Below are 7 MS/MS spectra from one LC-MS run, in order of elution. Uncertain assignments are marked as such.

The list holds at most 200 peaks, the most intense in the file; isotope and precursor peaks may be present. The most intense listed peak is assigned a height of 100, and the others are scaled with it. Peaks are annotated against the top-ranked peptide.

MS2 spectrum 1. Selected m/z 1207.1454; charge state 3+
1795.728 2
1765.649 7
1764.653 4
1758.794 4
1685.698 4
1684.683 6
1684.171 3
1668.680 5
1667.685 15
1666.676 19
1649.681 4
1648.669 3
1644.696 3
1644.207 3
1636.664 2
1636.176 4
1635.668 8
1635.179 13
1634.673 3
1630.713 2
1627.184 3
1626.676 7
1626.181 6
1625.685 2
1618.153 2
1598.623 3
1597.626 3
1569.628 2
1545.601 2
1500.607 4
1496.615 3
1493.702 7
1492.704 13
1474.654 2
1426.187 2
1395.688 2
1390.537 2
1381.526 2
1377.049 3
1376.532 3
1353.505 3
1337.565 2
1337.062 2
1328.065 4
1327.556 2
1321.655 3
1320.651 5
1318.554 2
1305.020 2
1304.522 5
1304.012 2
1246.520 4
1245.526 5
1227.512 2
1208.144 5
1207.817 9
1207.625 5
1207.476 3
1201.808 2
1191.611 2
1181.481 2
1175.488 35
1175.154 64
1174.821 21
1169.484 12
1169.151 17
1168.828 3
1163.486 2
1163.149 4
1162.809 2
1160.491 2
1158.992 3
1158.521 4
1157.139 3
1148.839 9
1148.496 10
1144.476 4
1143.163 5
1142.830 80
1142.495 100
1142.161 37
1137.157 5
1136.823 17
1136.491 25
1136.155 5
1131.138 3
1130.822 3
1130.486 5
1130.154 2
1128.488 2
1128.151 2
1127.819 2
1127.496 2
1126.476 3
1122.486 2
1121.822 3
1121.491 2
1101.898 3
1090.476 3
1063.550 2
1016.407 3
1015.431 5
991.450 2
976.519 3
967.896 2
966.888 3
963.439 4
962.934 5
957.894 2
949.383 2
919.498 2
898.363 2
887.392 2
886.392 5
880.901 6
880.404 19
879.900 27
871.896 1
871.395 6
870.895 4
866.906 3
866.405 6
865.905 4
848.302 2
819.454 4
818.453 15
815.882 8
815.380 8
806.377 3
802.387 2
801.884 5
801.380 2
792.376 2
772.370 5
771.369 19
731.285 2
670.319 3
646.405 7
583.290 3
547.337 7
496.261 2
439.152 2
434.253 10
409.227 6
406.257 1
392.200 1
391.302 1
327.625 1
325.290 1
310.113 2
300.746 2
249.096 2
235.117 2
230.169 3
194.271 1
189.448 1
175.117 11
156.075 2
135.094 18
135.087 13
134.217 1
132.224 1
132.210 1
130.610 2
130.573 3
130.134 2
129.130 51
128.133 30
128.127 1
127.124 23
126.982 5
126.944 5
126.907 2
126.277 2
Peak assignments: [(175.117, "y1+ +R"), (409.227, "y3+ +PH"), (496.261, "y4+ +S"), (866.405, "y8+"), (434.253, "b1+ +(tmtpro)-E"), (547.337, "b2+ +L"), (646.405, "b3+ +V"), (818.453, "b5+ +GD"), (919.498, "b6+ +T"), (976.519, "b7+ +G"), (1063.550, "b8+ +S"), (1191.611, "b9+ +Q"), (1320.651, "b10+ +E"), (1492.704, "b12+ +GD"), (392.200, "y3-NH3+"), (1304.012, "b21-H2O++"), (1597.626, "b27-NH3++"), (406.257, "a1+"), (127.124, "tag reporter"), (128.127, "tag reporter"), (128.133, "tag reporter"), (129.130, "tag reporter"), (130.134, "tag reporter"), (819.454, "b5+ iso1"), (1304.522, "b21-H2O++ iso1"), (1305.020, "b21-H2O++ iso2"), (1321.655, "b10+ iso1"), (1493.702, "b12+ iso1")]
Best candidate: (tmtpro)-ELVGDTGSQEGDREPS(ph)GS(ph)ETEEDASPSPHR
Posterior probability: 0.35
Could also be: (tmtpro)-ELVGDTGSQEGDREPSGS(ph)ET(ph)EEDASPSPHR (confidence 0.20); (tmtpro)-ELVGDTGSQEGDREPS(ph)GSET(ph)EEDASPSPHR (confidence 0.20); anything else (confidence 0.25)

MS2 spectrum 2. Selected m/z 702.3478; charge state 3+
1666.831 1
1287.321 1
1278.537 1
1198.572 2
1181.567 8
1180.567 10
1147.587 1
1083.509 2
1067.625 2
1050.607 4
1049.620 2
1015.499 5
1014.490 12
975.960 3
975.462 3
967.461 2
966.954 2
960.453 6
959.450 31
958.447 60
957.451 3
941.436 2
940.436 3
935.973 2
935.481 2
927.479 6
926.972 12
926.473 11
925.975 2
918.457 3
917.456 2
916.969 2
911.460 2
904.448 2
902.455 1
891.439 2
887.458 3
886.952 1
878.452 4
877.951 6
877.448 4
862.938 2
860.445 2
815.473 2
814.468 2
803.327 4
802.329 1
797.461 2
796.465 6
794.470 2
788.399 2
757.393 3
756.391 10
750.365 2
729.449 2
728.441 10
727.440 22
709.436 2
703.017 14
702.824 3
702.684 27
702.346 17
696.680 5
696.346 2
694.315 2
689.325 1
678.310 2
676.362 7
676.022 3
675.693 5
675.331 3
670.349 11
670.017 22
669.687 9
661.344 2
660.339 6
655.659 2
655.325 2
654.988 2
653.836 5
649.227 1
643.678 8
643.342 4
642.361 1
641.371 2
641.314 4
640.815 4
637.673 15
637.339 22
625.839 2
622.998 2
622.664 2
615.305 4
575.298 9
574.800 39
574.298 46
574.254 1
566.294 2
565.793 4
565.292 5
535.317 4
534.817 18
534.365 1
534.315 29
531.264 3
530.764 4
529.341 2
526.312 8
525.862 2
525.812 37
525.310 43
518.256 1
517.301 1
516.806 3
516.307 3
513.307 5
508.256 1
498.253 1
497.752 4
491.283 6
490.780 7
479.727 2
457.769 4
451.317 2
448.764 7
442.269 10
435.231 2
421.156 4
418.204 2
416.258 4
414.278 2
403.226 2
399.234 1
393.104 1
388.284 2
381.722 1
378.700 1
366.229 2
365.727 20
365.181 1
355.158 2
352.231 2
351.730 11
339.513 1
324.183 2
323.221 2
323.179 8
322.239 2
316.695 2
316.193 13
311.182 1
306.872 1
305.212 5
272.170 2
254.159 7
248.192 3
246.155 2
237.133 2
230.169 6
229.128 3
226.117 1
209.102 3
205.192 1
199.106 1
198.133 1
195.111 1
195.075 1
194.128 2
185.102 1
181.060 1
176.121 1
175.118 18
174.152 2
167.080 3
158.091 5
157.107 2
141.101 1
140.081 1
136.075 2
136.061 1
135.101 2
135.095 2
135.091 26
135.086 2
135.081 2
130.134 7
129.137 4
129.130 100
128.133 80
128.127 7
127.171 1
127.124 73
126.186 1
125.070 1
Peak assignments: [(175.118, "y1+ +R"), (246.155, "y2+ +A"), (416.258, "y4+ +GI"), (529.341, "y5+ +L"), (727.440, "y7+ +PT"), (1147.587, "y10+ +PRS(ph)"), (574.298, "y10++"), (675.331, "y12++ +SD"), (442.269, "b1+ +(tmtpro)-H"), (513.307, "b2+ +A"), (756.391, "b4+ +QD"), (378.700, "b4++"), (958.447, "b6+ +SD"), (479.727, "b6++"), (157.107, "y1-H2O+"), (158.091, "y1-NH3+"), (229.128, "y2-NH3+"), (399.234, "y4-NH3+"), (709.436, "y7-H2O+"), (796.465, "y8-H3PO4+"), (1049.620, "y10-H3PO4+"), (525.310, "y10-H3PO4++"), (565.292, "y10-H2O++"), (940.436, "b6-H2O+"), (640.815, "b9-H3PO4++"), (916.969, "b15-H3PO4++"), (957.451, "b15-NH3++"), (414.278, "a1+"), (669.687, "precursor-H3PO4+++"), (696.346, "precursor-H2O+++"), (702.346, "precursor+++"), (199.106, "internal PT"), (254.159, "internal PR"), (421.156, "internal PRS(ph)"), (305.212, "intact tag"), (127.124, "tag reporter"), (128.127, "tag reporter"), (128.133, "tag reporter"), (129.130, "tag reporter"), (129.137, "tag reporter"), (130.134, "tag reporter"), (176.121, "y1+ iso1"), (525.812, "y10-H3PO4++ iso1"), (526.312, "y10-H3PO4++ iso2"), (565.793, "y10-H2O++ iso1"), (566.294, "y10-H2O++ iso2"), (574.800, "y10++ iso1"), (575.298, "y10++ iso2"), (641.314, "b9-H3PO4++ iso1"), (670.017, "precursor-H3PO4+++ iso1"), (670.349, "precursor-H3PO4+++ iso2"), (702.684, "precursor+++ iso1"), (703.017, "precursor+++ iso2"), (728.441, "y7+ iso1"), (729.449, "y7+ iso2"), (757.393, "b4+ iso1"), (797.461, "y8-H3PO4+ iso1"), (941.436, "b6-H2O+ iso1"), (959.450, "b6+ iso1"), (960.453, "b6+ iso2")]
Best candidate: (tmtpro)-HAQDSDPRS(ph)PTLGIAR
Posterior probability: 0.99

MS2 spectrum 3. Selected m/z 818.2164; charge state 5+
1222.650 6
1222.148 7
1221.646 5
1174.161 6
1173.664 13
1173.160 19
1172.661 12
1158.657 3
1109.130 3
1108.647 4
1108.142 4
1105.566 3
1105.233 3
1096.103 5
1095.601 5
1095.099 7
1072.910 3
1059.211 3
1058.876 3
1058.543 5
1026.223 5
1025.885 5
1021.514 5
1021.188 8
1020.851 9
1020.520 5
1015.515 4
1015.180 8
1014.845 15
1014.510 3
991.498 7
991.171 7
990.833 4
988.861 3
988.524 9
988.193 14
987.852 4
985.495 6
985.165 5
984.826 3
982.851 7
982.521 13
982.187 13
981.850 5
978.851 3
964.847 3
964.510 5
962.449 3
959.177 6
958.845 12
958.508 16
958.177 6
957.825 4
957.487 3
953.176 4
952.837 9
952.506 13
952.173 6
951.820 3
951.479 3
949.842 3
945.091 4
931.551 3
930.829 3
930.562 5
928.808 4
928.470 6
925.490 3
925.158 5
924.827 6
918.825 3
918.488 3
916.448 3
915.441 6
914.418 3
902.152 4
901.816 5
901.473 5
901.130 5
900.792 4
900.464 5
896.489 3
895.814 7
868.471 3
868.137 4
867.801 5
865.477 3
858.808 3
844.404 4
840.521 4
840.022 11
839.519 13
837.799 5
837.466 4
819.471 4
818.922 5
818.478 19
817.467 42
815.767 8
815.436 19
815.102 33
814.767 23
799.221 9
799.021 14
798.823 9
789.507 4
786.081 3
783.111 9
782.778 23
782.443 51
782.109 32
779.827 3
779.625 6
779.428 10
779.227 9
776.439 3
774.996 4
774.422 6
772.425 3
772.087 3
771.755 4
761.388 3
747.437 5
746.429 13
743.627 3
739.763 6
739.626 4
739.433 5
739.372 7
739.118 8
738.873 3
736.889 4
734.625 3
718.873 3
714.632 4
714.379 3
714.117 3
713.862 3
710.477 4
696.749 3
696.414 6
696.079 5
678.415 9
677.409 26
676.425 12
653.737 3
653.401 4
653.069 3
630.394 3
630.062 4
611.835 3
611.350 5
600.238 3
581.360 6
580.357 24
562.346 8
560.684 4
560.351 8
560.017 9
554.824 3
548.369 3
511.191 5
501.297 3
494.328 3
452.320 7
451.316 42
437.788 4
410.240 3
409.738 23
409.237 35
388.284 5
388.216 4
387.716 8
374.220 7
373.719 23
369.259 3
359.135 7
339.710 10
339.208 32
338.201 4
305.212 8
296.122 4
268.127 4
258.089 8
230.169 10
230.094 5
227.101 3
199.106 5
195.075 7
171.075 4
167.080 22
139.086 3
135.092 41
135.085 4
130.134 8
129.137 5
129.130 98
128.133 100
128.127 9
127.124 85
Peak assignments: [(451.316, "y1+ +K(tmtpro)"), (580.357, "y2+ +E"), (677.409, "y3+ +P"), (339.208, "y3++"), (844.404, "y4+ +S(ph)"), (915.441, "y5+ +A"), (369.259, "b1++ +(tmtpro)-K(tmtpro)"), (437.788, "b2++ +H"), (494.328, "b3++ +I"), (710.477, "b4++ +K(tmtpro)"), (774.996, "b5++ +E"), (839.519, "b6++ +E"), (560.017, "b6+++"), (630.062, "b8+++ +PL"), (771.755, "b11+++ +S(ph)EE"), (1221.646, "b12++ +E"), (814.767, "b12+++"), (900.464, "b14+++ +PC(cam)"), (1020.520, "b18+++"), (562.346, "y2-H2O+"), (746.429, "y4-H3PO4+"), (373.719, "y4-H3PO4++"), (409.237, "y5-H3PO4++"), (501.297, "y7-H3PO4++"), (1108.142, "b11-H3PO4++"), (1172.661, "b12-H3PO4++"), (359.135, "internal PC(cam)T"), (305.212, "intact tag"), (127.124, "tag reporter"), (128.127, "tag reporter"), (128.133, "tag reporter"), (129.130, "tag reporter"), (129.137, "tag reporter"), (130.134, "tag reporter"), (339.710, "y3++ iso1"), (374.220, "y4-H3PO4++ iso1"), (409.738, "y5-H3PO4++ iso1"), (410.240, "y5-H3PO4++ iso2"), (452.320, "y1+ iso1"), (560.351, "b6+++ iso1"), (560.684, "b6+++ iso2"), (581.360, "y2+ iso1"), (630.394, "b8+++ iso1"), (678.415, "y3+ iso1"), (747.437, "y4-H3PO4+ iso1"), (772.087, "b11+++ iso1"), (772.425, "b11+++ iso2"), (815.102, "b12+++ iso1"), (815.436, "b12+++ iso2"), (815.767, "b12+++ iso3"), (840.022, "b6++ iso1"), (840.521, "b6++ iso2"), (900.792, "b14+++ iso1"), (901.130, "b14+++ iso2"), (916.448, "y5+ iso1"), (1020.851, "b18+++ iso1"), (1021.188, "b18+++ iso2"), (1021.514, "b18+++ iso3"), (1108.647, "b11-H3PO4++ iso1"), (1173.160, "b12-H3PO4++ iso1"), (1173.664, "b12-H3PO4++ iso2"), (1174.161, "b12-H3PO4++ iso3"), (1222.148, "b12++ iso1"), (1222.650, "b12++ iso2")]
Best candidate: (tmtpro)-K(tmtpro)HIK(tmtpro)EEPLS(ph)EEEPC(cam)TSTAIAS(ph)PEK(tmtpro)
Posterior probability: 0.98

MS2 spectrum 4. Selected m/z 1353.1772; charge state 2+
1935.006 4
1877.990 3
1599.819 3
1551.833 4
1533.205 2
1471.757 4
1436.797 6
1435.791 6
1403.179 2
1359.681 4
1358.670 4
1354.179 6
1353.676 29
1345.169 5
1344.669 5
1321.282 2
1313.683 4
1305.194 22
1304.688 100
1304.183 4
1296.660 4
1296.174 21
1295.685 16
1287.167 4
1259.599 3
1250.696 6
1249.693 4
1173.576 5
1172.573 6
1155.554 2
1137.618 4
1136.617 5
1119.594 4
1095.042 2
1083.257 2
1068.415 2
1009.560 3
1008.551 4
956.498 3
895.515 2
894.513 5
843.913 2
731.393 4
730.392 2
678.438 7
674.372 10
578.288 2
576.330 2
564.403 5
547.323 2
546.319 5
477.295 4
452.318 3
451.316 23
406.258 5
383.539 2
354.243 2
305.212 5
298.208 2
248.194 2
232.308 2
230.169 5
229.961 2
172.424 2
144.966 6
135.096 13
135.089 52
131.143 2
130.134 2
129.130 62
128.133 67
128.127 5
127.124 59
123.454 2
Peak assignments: [(451.316, "y1+ +K(tmtpro)"), (564.403, "y2+ +I"), (678.438, "y3+ +N"), (894.513, "y5+ +SE"), (1008.551, "y6+ +N"), (1136.617, "y7+ +Q"), (1249.693, "y8+ +I"), (1435.791, "y10+ +SV"), (406.258, "b1+ +(tmtpro)-T"), (477.295, "b2+ +A"), (1119.594, "y7-NH3+"), (546.319, "b3-H3PO4+"), (674.372, "b4-H3PO4+"), (731.393, "b5-H3PO4+"), (956.498, "b7-H3PO4+"), (1172.573, "b9-H3PO4+"), (1259.599, "b10-H3PO4+"), (1358.670, "b11-H3PO4+"), (1471.757, "b12-H3PO4+"), (1599.819, "b13-H3PO4+"), (1304.183, "precursor-H3PO4++"), (1344.669, "precursor-NH3++"), (305.212, "intact tag"), (127.124, "tag reporter"), (128.127, "tag reporter"), (128.133, "tag reporter"), (129.130, "tag reporter"), (130.134, "tag reporter"), (131.143, "tag reporter"), (452.318, "y1+ iso1"), (547.323, "b3-H3PO4+ iso1"), (895.515, "y5+ iso1"), (1009.560, "y6+ iso1"), (1137.618, "y7+ iso1"), (1173.576, "b9-H3PO4+ iso1"), (1250.696, "y8+ iso1"), (1345.169, "precursor-NH3++ iso1"), (1359.681, "b11-H3PO4+ iso1"), (1436.797, "y10+ iso1")]
Best candidate: (tmtpro)-TAS(ph)QGPQTDSVIQNSENIK(tmtpro)
Posterior probability: 0.99

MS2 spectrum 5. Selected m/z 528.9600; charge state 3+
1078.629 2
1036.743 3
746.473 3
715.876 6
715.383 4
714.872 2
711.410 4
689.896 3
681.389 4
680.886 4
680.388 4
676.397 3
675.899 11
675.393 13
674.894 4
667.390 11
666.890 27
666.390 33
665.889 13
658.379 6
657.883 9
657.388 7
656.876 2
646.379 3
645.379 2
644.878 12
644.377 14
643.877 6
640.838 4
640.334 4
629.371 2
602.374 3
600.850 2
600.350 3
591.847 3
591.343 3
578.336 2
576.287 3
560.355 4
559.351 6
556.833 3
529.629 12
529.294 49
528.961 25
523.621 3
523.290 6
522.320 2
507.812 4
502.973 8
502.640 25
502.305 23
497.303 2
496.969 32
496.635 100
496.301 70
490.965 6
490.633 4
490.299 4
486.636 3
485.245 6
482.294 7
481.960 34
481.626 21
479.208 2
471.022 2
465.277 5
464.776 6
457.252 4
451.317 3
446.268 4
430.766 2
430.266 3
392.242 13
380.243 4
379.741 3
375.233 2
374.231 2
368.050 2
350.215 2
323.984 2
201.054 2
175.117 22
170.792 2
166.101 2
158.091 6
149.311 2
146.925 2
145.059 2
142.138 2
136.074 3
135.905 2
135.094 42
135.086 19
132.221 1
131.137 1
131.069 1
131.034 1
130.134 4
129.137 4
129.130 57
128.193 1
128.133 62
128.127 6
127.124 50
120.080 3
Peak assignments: [(175.117, "y1+ +R"), (375.233, "y3+ +SL"), (446.268, "y4+ +A"), (559.351, "y5+ +L"), (392.242, "b1+ +(tmtpro)-S"), (602.374, "b3+ +PL"), (379.741, "b4++ +R"), (430.266, "b5++ +T"), (158.091, "y1-NH3+"), (464.776, "b6-H3PO4++"), (556.833, "b8-H3PO4++"), (600.350, "b9-H3PO4++"), (640.334, "b9-H2O++"), (496.301, "precursor-H3PO4+++"), (528.961, "precursor+++"), (127.124, "tag reporter"), (128.127, "tag reporter"), (128.133, "tag reporter"), (129.130, "tag reporter"), (129.137, "tag reporter"), (130.134, "tag reporter"), (131.137, "tag reporter"), (430.766, "b5++ iso1"), (465.277, "b6-H3PO4++ iso1"), (496.635, "precursor-H3PO4+++ iso1"), (496.969, "precursor-H3PO4+++ iso2"), (497.303, "precursor-H3PO4+++ iso3"), (560.355, "y5+ iso1"), (600.850, "b9-H3PO4++ iso1"), (640.838, "b9-H2O++ iso1")]
Best candidate: (tmtpro)-SPLRTS(ph)LASLR
Posterior probability: 0.60
Could also be: (tmtpro)-SPLRT(ph)SLASLR (confidence 0.35)

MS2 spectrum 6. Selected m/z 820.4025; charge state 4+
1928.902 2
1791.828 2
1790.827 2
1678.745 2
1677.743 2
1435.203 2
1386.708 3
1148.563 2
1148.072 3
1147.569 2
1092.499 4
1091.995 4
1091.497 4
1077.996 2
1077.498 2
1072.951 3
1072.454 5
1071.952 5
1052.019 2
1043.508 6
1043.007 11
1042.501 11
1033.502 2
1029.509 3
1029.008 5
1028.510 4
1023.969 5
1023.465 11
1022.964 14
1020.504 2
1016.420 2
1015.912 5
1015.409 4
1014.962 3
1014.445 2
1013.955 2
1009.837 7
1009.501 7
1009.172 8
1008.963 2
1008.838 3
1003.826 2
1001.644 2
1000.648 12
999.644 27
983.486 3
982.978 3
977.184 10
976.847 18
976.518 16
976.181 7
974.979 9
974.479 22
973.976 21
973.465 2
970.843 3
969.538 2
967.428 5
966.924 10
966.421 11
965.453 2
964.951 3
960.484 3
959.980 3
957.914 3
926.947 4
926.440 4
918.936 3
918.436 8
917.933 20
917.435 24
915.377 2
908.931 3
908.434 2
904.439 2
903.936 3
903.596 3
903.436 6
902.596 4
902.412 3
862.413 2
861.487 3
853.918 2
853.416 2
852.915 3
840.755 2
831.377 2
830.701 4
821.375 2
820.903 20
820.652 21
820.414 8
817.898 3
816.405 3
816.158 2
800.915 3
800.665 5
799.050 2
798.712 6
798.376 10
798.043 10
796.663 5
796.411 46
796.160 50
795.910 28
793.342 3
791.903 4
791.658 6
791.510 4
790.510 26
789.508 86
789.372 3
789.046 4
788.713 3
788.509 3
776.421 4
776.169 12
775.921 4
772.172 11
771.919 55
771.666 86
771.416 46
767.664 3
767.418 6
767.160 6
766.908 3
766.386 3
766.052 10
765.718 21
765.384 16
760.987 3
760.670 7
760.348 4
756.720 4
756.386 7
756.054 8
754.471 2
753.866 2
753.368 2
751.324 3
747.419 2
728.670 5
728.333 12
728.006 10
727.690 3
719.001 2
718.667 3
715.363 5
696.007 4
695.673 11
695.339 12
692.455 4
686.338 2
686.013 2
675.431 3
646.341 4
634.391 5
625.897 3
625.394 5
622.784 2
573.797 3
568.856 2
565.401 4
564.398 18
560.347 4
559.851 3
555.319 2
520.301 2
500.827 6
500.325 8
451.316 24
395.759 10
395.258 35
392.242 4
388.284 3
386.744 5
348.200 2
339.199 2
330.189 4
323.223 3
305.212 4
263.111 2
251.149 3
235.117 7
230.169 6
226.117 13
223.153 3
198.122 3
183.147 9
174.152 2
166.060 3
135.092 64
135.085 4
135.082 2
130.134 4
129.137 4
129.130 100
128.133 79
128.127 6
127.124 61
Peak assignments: [(451.316, "y1+ +K(tmtpro)"), (564.398, "y2+ +L"), (692.455, "y3+ +Q"), (789.508, "y4+ +P"), (395.258, "y4++"), (902.596, "y5+ +L"), (999.644, "y6+ +P"), (500.325, "y6++"), (568.856, "y7++ +H"), (625.394, "y8++ +L"), (861.487, "y13++"), (392.242, "b1+ +(tmtpro)-S"), (520.301, "b2+ +Q"), (915.377, "b13++"), (1015.409, "b15++ +AE"), (1071.952, "b16++ +L"), (830.701, "b19+++ +HPL"), (675.431, "y3-NH3+"), (386.744, "y4-NH3++"), (646.341, "b4-H3PO4+"), (622.784, "b8-H2O++"), (966.421, "b15-H3PO4++"), (1022.964, "b16-H3PO4++"), (1091.497, "b17-H3PO4++"), (795.910, "precursor-H3PO4++++"), (339.199, "internal LPQ"), (348.200, "internal LHP"), (305.212, "intact tag"), (127.124, "tag reporter"), (128.127, "tag reporter"), (128.133, "tag reporter"), (129.130, "tag reporter"), (129.137, "tag reporter"), (130.134, "tag reporter"), (395.759, "y4++ iso1"), (500.827, "y6++ iso1"), (565.401, "y2+ iso1"), (625.897, "y8++ iso1"), (790.510, "y4+ iso1"), (791.510, "y4+ iso2"), (796.160, "precursor-H3PO4++++ iso1"), (796.411, "precursor-H3PO4++++ iso2"), (796.663, "precursor-H3PO4++++ iso3"), (903.596, "y5+ iso1"), (966.924, "b15-H3PO4++ iso1"), (967.428, "b15-H3PO4++ iso2"), (1000.648, "y6+ iso1"), (1001.644, "y6+ iso2"), (1015.912, "b15++ iso1"), (1016.420, "b15++ iso2"), (1023.465, "b16-H3PO4++ iso1"), (1023.969, "b16-H3PO4++ iso2"), (1072.454, "b16++ iso1"), (1072.951, "b16++ iso2"), (1091.995, "b17-H3PO4++ iso1"), (1092.499, "b17-H3PO4++ iso2")]
Best candidate: (tmtpro)-SQGS(ph)SQFRS(ph)QGSQAELHPLPQLK(tmtpro)
Posterior probability: 0.35
Could also be: (tmtpro)-SQGS(ph)S(ph)QFRSQGSQAELHPLPQLK(tmtpro) (confidence 0.30); (tmtpro)-SQGSS(ph)QFRS(ph)QGSQAELHPLPQLK(tmtpro) (confidence 0.15); (tmtpro)-SQGS(ph)SQFRSQGS(ph)QAELHPLPQLK(tmtpro) (confidence 0.10)

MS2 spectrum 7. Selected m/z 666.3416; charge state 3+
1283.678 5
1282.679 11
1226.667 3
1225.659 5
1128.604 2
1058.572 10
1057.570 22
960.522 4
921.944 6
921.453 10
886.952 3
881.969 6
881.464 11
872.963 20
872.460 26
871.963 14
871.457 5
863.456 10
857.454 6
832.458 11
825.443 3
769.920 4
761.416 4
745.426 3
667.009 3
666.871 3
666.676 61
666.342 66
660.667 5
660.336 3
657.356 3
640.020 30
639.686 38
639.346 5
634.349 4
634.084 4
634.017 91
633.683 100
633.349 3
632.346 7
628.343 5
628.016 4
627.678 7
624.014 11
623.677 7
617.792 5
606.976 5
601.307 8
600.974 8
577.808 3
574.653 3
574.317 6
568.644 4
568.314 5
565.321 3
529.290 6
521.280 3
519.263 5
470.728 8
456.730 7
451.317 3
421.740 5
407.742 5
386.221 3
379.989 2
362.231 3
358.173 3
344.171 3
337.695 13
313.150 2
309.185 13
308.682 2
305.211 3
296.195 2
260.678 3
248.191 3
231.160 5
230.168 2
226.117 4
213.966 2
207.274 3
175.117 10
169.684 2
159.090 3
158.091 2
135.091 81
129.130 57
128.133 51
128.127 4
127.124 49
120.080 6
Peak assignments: [(175.117, "y1+ +R"), (519.263, "y4+ +SAW"), (632.346, "y5+ +L"), (745.426, "y6+ +L"), (832.458, "y7+ +S"), (960.522, "y8+ +Q"), (1057.570, "y9+ +P"), (529.290, "y9++"), (1128.604, "y10+ +A"), (1225.659, "y11+ +P"), (1282.679, "y12+ +G"), (231.160, "b1++ +(tmtpro)-R"), (358.173, "b3++ +SS(ph)"), (470.728, "b6++ +GPA"), (158.091, "y1-NH3+"), (344.171, "y2-NH3+"), (309.185, "b3-H3PO4++"), (337.695, "b4-H3PO4++"), (386.221, "b5-H3PO4++"), (421.740, "b6-H3PO4++"), (577.808, "b9-H3PO4++"), (617.792, "b9-H2O++"), (769.920, "b13-H3PO4++"), (633.683, "precursor-H3PO4+++"), (660.336, "precursor-H2O+++"), (660.667, "precursor-NH3+++"), (666.342, "precursor+++"), (226.117, "internal PQ"), (313.150, "internal PQS"), (159.090, "immonium W"), (305.211, "intact tag"), (127.124, "tag reporter"), (128.127, "tag reporter"), (128.133, "tag reporter"), (129.130, "tag reporter"), (633.349, "y5+ iso1"), (634.017, "precursor-H3PO4+++ iso1"), (634.349, "precursor-H3PO4+++ iso2"), (666.676, "precursor+++ iso1"), (667.009, "precursor+++ iso2"), (1058.572, "y9+ iso1"), (1226.667, "y11+ iso1"), (1283.678, "y12+ iso1")]
Best candidate: (tmtpro)-RSS(ph)GPAPQSLLSAWR
Posterior probability: 0.75
Could also be: (tmtpro)-RS(ph)SGPAPQSLLSAWR (confidence 0.25)

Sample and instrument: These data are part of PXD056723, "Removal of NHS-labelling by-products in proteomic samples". Organisms in this study: Homo sapiens and Bos taurus. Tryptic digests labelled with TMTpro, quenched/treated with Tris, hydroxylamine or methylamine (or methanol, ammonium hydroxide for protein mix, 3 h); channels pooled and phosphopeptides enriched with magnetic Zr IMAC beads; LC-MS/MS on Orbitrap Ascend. Recorded for this sample: strain: Expi293; material: cell line tryptic peptides; treatment: pooled quench conditions; extract: phosphopeptide enriched (Zr IMAC); pooled channels: Tris, hydroxylamine, methylamine quench. The digesting enzyme was trypsin. Spectra were acquired by HCD fragmentation; the instrument was Orbitrap Ascend.